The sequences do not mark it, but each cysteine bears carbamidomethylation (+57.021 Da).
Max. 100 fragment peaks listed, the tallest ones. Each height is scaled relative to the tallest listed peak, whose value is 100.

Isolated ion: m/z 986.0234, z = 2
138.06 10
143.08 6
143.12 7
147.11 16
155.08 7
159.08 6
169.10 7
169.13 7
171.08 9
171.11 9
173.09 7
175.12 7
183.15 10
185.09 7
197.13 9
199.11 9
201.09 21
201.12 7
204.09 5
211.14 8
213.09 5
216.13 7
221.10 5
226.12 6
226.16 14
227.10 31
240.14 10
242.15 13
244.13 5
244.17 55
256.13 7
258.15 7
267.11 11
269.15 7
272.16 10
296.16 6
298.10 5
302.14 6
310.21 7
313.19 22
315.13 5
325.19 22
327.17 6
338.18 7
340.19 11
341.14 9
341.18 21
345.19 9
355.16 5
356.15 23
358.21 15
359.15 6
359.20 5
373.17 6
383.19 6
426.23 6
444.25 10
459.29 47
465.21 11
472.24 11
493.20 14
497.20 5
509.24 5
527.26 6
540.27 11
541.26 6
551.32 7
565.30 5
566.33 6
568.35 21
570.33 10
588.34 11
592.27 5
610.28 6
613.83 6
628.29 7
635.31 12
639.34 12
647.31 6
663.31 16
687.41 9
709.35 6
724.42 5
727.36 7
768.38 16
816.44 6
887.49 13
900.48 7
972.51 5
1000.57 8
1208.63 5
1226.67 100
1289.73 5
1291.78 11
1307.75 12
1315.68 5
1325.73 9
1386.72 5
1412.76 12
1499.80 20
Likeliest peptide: AETGLSSVPEIAEVEPSKK, 99%
Mods: none | Share of listed intensity explained: 40% | Bond coverage: 15 of 18 | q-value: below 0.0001 | Measured neutral mass: 1970.032 Da | Order taken from the database: A1-E2, P16-K18
Explained peaks: 147.11 is y1; 173.09 is a2; 201.09 is b2; 240.14 is int(GLS-H2O); 258.15 is int(GLS); 272.16 is int(TGL); 302.14 is b3; 313.19 is int(PSK); 340.19 is int(PEI); 341.14 is b4-H2O; 359.15 is b4; 359.20 is int(TGLS); 459.29 is y4; 472.24 is b5; 540.27 is int(PEIAE); 541.26 is b6-H2O; 565.30 is y10++; 570.33 is y5-H2O; 588.34 is y5; 613.83 is y11++; 628.29 is b7-H2O; 639.34 is int(PEIAEV); 687.41 is y6; 727.36 is b8-H2O; 816.44 is y7; 887.49 is y8; 1000.57 is y9; 1226.67 is y11; 1325.73 is y12; 1412.76 is y13; 1499.80 is y14

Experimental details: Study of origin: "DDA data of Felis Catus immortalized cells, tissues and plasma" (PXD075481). This one is from Felis catus. Experimental condition: material: brain tissue; health: healthy. The digest was prepared with trypsin. Fragment spectra were generated by HCD and measured on Q Exactive HF.